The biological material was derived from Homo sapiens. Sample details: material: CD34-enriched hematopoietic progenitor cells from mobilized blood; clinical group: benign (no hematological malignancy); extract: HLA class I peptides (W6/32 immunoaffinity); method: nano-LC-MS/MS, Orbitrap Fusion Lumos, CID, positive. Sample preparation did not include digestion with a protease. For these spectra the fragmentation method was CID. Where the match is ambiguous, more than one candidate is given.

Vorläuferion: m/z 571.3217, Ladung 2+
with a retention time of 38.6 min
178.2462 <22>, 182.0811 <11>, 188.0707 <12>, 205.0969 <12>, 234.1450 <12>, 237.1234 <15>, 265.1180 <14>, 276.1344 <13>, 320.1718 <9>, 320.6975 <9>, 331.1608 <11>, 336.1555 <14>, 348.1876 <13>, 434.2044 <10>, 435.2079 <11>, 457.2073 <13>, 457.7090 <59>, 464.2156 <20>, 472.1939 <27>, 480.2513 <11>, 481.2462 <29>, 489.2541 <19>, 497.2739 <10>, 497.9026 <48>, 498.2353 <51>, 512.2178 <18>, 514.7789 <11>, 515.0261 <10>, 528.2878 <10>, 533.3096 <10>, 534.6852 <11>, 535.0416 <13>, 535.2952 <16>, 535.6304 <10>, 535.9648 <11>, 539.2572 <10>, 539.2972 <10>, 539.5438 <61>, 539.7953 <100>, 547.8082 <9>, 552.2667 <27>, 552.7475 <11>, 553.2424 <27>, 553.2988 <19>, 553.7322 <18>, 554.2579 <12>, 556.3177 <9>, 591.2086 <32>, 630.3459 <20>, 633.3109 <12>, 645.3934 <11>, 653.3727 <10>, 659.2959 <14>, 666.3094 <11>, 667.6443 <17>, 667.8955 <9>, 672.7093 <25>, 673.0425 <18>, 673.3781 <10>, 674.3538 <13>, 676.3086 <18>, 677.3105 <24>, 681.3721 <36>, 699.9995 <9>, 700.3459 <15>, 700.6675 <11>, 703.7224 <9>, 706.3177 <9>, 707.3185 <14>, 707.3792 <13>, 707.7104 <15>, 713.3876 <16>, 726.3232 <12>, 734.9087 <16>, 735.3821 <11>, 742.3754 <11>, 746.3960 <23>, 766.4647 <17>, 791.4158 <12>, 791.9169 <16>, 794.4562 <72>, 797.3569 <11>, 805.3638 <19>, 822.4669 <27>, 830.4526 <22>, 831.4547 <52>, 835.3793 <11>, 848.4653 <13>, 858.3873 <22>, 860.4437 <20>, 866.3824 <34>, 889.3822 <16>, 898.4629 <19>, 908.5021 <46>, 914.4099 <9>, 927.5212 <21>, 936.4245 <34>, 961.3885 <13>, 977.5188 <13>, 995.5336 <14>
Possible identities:
#1 YRFTIINSK	90%
Modified residues: none | Formula: C53H84N14O14 | Precursor mass error: -0.3 ppm | Intensity explained: 15% | Backbone bonds with an ion: 5 of 8 | Protein match: Embigin (EMB, Q6PCB8) | Location: 127-135 | Taxon: Homo sapiens | Measured neutral mass: 1140.629 Da | Order not fixed by the main ion series: Y1-R2, F3-I5
What each peak is: 234.1450 [y_2+] | 276.1344 [b_4-NH3++] | 320.1718 [b_2+] | 331.1608 [y_3-NH3+] | 348.1876 [y_3+] | 653.3727 [a_5+] | 681.3721 [b_5+] | 766.4647 [a_6+] | 794.4562 [b_6+] | 822.4669 [y_7+] | 908.5021 [b_7+] | 977.5188 [b_8-H2O+] | 995.5336 [b_8+]
Probably mixed in: TYAQGGQQTW (2+, m/z 570.26): 205.0969 [y_1+] | 265.1180 [b_2+] | 336.1555 [b_3+] | 434.2044 [y_3+] | 464.2156 [b_4+] | 676.3086 [y_6+] | 706.3177 [b_7+]